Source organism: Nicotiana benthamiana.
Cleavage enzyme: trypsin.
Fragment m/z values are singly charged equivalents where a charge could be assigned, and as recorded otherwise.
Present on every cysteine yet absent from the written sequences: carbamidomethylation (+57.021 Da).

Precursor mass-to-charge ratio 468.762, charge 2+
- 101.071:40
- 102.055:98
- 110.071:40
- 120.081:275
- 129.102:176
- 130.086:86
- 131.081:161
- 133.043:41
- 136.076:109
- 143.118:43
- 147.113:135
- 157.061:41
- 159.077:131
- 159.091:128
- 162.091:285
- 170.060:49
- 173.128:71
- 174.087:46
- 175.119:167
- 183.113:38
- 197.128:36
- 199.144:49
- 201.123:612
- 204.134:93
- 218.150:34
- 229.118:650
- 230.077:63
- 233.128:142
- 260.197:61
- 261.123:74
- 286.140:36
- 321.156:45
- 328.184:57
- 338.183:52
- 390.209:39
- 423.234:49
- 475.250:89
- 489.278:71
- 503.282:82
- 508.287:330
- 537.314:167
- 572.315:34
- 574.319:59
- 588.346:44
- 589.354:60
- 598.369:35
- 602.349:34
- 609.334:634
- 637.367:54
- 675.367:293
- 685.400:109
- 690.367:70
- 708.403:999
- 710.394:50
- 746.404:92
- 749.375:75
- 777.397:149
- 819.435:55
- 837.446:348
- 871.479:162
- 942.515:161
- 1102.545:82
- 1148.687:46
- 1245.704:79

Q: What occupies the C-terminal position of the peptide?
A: R (arginine).

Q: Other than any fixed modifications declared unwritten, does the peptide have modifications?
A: None to report.

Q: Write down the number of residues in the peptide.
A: 8 residues.

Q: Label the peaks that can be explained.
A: 708.403 (y6+) | 229.118 (b2+) | 609.334 (y5+) | 201.123 (a2+) | 837.446 (y7+) | 508.287 (y4+) | 175.119 (y1+) | 131.081 (int TG-CO) | 159.077 (int TG) | 136.076 (imm Y) | 102.055 (imm E) | 328.184 (b3+) | 819.435 (y7-H2O+) | 338.183 (y2+) | 321.156 (y2-NH3+)

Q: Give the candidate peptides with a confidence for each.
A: VEVTGIYR (0.99)

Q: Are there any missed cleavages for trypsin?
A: It has none.

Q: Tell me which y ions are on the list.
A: y1, y2, y4, y5, y6 and y7.